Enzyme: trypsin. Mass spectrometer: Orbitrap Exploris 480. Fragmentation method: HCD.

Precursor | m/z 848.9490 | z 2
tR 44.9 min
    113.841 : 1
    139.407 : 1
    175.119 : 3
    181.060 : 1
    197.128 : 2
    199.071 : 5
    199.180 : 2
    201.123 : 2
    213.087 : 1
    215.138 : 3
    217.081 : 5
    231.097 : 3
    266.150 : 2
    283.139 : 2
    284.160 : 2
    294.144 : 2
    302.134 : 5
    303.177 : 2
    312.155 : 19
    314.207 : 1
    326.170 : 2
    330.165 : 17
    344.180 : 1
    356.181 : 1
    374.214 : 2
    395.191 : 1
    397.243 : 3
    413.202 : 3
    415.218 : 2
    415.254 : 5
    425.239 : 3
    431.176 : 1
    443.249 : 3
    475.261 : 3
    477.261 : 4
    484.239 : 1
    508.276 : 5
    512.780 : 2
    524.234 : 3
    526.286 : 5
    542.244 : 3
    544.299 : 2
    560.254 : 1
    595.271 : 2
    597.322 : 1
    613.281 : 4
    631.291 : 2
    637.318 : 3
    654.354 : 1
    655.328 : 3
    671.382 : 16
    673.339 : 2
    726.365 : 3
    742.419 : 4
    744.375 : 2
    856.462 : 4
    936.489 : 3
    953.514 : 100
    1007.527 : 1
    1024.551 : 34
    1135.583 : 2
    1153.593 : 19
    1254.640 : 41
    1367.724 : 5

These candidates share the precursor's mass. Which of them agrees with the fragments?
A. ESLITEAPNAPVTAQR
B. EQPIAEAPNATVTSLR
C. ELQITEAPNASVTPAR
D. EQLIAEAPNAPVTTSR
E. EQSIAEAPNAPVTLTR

ESLITEAPNAPVTAQR, labeled A. Looking at matched b and y ions, we get 20 for A, 1 for B, 1 for C, 1 for D and 1 for E.

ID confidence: 99%
Fragment annotation: y1 (175.119), internal PV (197.128), b2-H2O (199.071), internal SL (201.123), internal TE-H2O (213.087), internal IT (215.138), b2 (217.081), internal TE (231.097), internal APN (283.139), internal TEA (302.134), y2 (303.177), b3-H2O (312.155), internal SLI (314.207), internal ITE-H2O (326.170), b3 (330.165), internal ITE (344.180), y3 (374.214), internal ITEA (415.218), a4 (415.254), b4-H2O (425.239), b4 (443.249), y4 (475.261), y9^2 (477.261), y10^2 (512.780), b5-H2O (526.286), b5 (544.299), y6-NH3 (654.354), b6-H2O (655.328), y6 (671.382), b6 (673.339), b7-H2O (726.365), y7 (742.419), b7 (744.375), y8 (856.462), y9-NH3 (936.489), y9 (953.514), y10-NH3 (1007.527), y10 (1024.551), y11-H2O (1135.583), y11 (1153.593), y12 (1254.640), y13 (1367.724)